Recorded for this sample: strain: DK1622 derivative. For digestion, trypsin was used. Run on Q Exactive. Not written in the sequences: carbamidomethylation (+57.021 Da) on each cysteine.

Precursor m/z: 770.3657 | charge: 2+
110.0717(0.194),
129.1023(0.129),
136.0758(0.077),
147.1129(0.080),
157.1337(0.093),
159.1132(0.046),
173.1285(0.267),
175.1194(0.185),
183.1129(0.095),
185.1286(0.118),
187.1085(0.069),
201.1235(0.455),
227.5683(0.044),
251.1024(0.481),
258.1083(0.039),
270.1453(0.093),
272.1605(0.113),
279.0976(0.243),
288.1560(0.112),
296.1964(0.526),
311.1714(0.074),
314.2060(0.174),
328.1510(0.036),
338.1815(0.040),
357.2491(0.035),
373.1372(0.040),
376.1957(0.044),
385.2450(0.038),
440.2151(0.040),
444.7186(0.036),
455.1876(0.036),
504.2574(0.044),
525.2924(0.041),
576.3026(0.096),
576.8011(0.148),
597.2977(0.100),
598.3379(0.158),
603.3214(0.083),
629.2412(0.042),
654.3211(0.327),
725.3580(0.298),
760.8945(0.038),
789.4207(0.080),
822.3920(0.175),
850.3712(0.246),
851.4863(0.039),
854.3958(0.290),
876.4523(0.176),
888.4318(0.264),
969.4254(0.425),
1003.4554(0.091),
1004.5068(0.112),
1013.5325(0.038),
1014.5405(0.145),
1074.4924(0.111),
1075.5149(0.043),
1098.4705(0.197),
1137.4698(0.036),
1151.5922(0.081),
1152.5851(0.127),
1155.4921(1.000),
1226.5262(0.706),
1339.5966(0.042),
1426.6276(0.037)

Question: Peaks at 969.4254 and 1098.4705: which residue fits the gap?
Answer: Between the peaks lies a gap of 129.0451, matching glutamate (E), for which the residue mass is 129.0426.

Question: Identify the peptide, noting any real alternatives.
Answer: LSIAGEDEAGGTTYR [99%]

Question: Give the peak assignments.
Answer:
* 136.0758 = immonium Y
* 157.1337 = IA-CO internal
* 173.1285 = a2
* 175.1194 = y1
* 183.1129 = b2-H2O
* 185.1286 = IA internal
* 201.1235 = b2
* 258.1083 = AGE internal
* 272.1605 = SIA internal
* 296.1964 = b3-H2O
* 314.2060 = b3
* 338.1815 = y2
* 357.2491 = a4
* 373.1372 = AGED internal
* 385.2450 = b4
* 597.2977 = y5
* 654.3211 = y6
* 725.3580 = y7
* 854.3958 = y8
* 969.4254 = y9
* 1098.4705 = y10
* 1137.4698 = y11-H2O
* 1155.4921 = y11
* 1226.5262 = y12
* 1339.5966 = y13
* 1426.6276 = y14

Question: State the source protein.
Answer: Glycosyl transferase, group 1 family protein (MXAN_7445, Q1CVM3), residues 262 to 276.

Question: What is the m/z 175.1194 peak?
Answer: The peak at m/z 175.1194 is y1: the last residue (R), charge 1+.

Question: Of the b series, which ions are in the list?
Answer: b2, b3 and b4.